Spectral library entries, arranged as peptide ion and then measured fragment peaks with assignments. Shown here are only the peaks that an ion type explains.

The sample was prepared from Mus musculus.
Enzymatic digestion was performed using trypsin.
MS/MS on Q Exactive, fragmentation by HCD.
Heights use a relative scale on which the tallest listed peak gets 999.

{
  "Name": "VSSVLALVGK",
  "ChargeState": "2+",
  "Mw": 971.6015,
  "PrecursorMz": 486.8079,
  "ms2": [[72.081,999,"immonium V"],[84.081,64,"immonium K-17"],[86.097,220,"immonium L/I"],[129.102,59,"y1-18"],[130.086,43,"y1-17"],[147.076,16,"internal-SS-28"],[147.113,51,"y1"],[157.134,27,"internal-LA-28"],[159.113,404,"a2"],[169.097,83,"b2-18"],[175.071,20,"internal-SS"],[185.128,48,"internal-LA"],[185.164,33,"internal-VL-28"],[187.108,315,"b2"],[204.134,133,"y2"],[213.160,31,"internal-VL"],[256.128,178,"b3-18"],[274.139,49,"b3"],[282.180,25,"internal-SVL-18"],[284.195,17,"internal-VLA"],[298.212,44,"internal-LAL"],[300.191,45,"internal-SVL"],[303.202,107,"y3"],[355.197,22,"b4-18"],[371.227,45,"internal-SVLA"],[384.754,31,"y8-18^2+"],[387.224,19,"internal-SSVL"],[397.280,26,"internal-VLAL"],[416.286,88,"y4"],[600.407,217,"y6"],[699.471,61,"y7"],[786.503,179,"y8"],[873.538,134,"y9"]]
}
Estimated confidence: 99%

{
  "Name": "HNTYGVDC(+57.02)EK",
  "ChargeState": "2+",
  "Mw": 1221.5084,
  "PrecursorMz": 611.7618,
  "ms2": [[102.055,75,"immonium E"],[110.071,999,"immonium H"],[129.102,111,"y1-18"],[130.086,120,"y1-17"],[147.113,146,"y1"],[224.113,42,"a2"],[235.082,89,"b2-17"],[252.109,356,"b2"],[258.144,62,"y2-18"],[353.156,49,"b3"],[419.157,34,"y3-17"],[436.186,143,"y3"],[551.211,63,"y4"],[602.761,104,"precursor-18^2+"],[603.247,105,"precursor-17^2+"],[672.311,36,"b6"],[707.305,152,"y6"],[787.328,52,"b7"],[870.365,54,"y7"],[971.406,148,"y8"],[1076.408,37,"b9"],[1085.466,141,"y9"]]
}
Estimated confidence: 99%

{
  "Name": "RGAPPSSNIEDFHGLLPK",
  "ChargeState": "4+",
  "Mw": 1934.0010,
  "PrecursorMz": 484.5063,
  "ms2": [[147.112,129,"y1"],[191.613,113,"b4^2+"],[214.130,54,"b2"],[226.154,59,"y2-18"],[240.141,67,"b5^2+"],[244.165,368,"y2"],[257.171,311,"a3"],[285.134,68,"internal-FH"],[285.166,999,"b3"],[318.166,70,"b7-18^2+"],[332.709,51,"y6^2+"],[357.250,62,"y3"],[382.219,215,"b4"],[406.244,83,"y7^2+"],[527.352,101,"y5"],[548.297,90,"b6-18"],[749.367,93,"b8-18"],[811.484,104,"y7"],[926.504,105,"y8"],[1055.539,97,"y9"]]
}
Estimated confidence: 99%